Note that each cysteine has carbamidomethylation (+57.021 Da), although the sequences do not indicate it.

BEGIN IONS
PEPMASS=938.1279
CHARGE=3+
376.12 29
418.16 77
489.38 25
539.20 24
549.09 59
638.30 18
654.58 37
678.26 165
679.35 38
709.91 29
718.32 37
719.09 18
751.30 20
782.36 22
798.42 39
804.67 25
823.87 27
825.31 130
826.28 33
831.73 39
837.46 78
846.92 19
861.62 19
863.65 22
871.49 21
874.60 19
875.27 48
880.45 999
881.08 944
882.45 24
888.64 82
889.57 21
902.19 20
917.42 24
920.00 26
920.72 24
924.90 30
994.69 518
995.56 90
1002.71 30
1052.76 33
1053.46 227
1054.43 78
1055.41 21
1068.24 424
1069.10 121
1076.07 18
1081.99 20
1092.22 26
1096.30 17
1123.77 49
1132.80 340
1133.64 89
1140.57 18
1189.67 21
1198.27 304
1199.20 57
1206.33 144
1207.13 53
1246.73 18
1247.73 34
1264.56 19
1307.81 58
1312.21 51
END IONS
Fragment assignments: 798.42 (y6), 1307.81 (y11), 654.58 (y11^2+), 718.32 (y12^2+ +Q), 782.36 (y13^2+ +Q), 880.45 (y15^2+ +PV), 994.69 (y17^2+ +DI), 1068.24 (y18^2+ +F), 1132.80 (y19^2+ +E), 1198.27 (y20^2+ +M), 1247.73 (y21^2+ +V), 1312.21 (y22^2+ +E), 418.16 (b3 +[Acetyl]-M[Oxidation]EV), 678.26 (b5 +ME), 825.31 (b6 +F), 1053.46 (b8 +DI), 837.46 (b14^2+), 871.49 (y15-H2O^2+), 679.35 (b5 13C), 826.28 (b6 13C), 1054.43 (b8 13C)
Plausible peptides:
1. [Acetyl]-M[Oxidation]EVMEFDIPVQQPAELVWQSHIK | secure, 98%
Elemental formula: C127H194N30O38S2; Explained intensity: 60%; Neutral mass: 2811.362 Da; Order not fixed by the main ion series: D7-I8, P9-V10, P13-A14, E15-V17, W18-K23

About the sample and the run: The sample is from Ceratopteris richardii. Sample details: run type: fraction series; material: frond extract; extract: native extract, size exclusion chromatography. The digesting enzyme was trypsin. The spectra were recorded on Orbitrap Fusion. The fragment scans are low resolution (about ±0.5 m/z).